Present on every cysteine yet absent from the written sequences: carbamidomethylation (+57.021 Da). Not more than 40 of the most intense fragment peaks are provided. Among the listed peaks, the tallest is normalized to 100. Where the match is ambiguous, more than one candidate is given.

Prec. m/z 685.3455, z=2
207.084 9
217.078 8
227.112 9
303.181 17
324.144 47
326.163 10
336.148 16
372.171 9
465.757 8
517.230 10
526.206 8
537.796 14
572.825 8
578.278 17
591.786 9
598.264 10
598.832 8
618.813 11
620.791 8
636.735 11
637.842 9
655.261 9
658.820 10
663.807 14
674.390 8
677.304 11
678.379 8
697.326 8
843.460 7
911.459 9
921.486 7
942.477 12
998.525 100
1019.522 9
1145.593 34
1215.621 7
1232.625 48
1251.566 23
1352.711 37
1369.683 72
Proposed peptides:
  HSFPEVQEIQR 0.99
Explained intensity: 46%; Cleavages seen: 6 of 10; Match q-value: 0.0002; Protein match: Gene model 597, (NCBI) (Spata31e5, B9EKN1); Species: Mus musculus; Neutral mass: 1368.676 Da; Stretches of unproven order: P4-E5, Q7-I9, Q10-R11
Labelled peaks:
207.084 9 b(2)-H2O
217.078 8 unknown
227.112 9 unknown
303.181 17 y(2)
324.144 47 unknown
326.163 10 unknown
336.148 16 unknown
372.171 9 b(3)
465.757 8 unknown
517.230 10 unknown
526.206 8 unknown
537.796 14 unknown
572.825 8 unknown
578.278 17 unknown
591.786 9 unknown
598.264 10 b(5)
598.832 8 unknown
618.813 11 unknown
620.791 8 unknown
636.735 11 unknown
637.842 9 unknown
655.261 9 unknown
658.820 10 unknown
663.807 14 unknown
674.390 8 unknown
677.304 11 unknown
678.379 8 unknown
697.326 8 b(6)
843.460 7 unknown
911.459 9 unknown
921.486 7 unknown
942.477 12 unknown
998.525 100 y(8)
1019.522 9 unknown
1145.593 34 y(9)
1215.621 7 y(10)-NH3
1232.625 48 y(10)
1251.566 23 unknown
1352.711 37 unknown
1369.683 72 parent

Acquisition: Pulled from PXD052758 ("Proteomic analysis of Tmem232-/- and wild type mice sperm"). Sample from Mus musculus. Recorded for this sample: material: sperm from caudal epididymis; time: 8 weeks old; multiplexed genotypes: Tmem232 knockout and wild type. Proteins were subjected to digestion with trypsin. Instrument: timsTOF Pro. Where isotope peaks gave a fragment's charge, it was converted to its singly charged m/z.